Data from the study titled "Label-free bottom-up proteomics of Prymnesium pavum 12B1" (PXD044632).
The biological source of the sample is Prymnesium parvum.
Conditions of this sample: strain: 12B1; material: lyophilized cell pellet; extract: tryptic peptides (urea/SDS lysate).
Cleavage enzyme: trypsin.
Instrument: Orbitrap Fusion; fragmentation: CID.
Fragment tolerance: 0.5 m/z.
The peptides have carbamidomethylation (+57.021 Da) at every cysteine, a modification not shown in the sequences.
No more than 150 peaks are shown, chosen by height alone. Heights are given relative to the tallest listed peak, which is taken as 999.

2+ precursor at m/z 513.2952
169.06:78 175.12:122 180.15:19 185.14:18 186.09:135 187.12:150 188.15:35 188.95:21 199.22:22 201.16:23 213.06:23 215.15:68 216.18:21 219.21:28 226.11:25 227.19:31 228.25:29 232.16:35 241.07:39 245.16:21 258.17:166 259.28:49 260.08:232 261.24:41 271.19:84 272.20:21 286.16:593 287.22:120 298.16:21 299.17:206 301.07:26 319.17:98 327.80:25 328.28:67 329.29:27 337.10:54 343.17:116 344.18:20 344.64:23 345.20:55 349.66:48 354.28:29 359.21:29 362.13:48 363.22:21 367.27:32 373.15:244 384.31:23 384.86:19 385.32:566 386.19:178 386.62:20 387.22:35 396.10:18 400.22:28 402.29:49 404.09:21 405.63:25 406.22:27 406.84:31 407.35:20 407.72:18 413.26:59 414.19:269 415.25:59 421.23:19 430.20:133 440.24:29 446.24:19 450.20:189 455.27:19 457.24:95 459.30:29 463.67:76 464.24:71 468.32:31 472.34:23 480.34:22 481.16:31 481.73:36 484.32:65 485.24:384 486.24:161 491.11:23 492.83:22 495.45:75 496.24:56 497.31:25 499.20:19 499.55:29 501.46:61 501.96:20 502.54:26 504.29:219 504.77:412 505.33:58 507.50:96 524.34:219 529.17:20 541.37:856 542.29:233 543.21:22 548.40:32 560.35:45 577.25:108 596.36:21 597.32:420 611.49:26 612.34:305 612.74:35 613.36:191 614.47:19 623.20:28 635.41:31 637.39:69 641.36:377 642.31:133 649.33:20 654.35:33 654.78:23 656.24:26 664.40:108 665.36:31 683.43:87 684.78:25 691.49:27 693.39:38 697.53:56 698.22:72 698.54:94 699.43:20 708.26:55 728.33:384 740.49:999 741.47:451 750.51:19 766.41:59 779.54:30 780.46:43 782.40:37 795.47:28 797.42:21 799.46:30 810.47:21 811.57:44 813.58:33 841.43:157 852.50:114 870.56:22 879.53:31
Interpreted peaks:
* 175.12 = y1
* 258.17 = a2
* 271.19 = y2-NH3 or y5++
* 286.16 = b2
* 343.17 = b3
* 367.27 = y3-H2O
* 385.32 = y3
* 414.19 = b4
* 415.25 = b4 isotope
* 457.24 = a5
* 484.32 = y4
* 485.24 = b5
* 486.24 = b5 isotope
* 504.77 = precursor-H2O++
* 524.34 = y5-NH3 or b6-H2O
* 541.37 = y5
* 612.34 = y6
* 641.36 = b7
* 642.31 = b7 isotope
* 683.43 = y7
* 740.49 = y8
* 741.47 = y8 isotope
Peptide call: VWGAAGVPLR - 99%
Mods: none
Theoretical neutral mass: 1024.5818 Da
Bond coverage: 7 of 9
Organism: Prymnesium parvum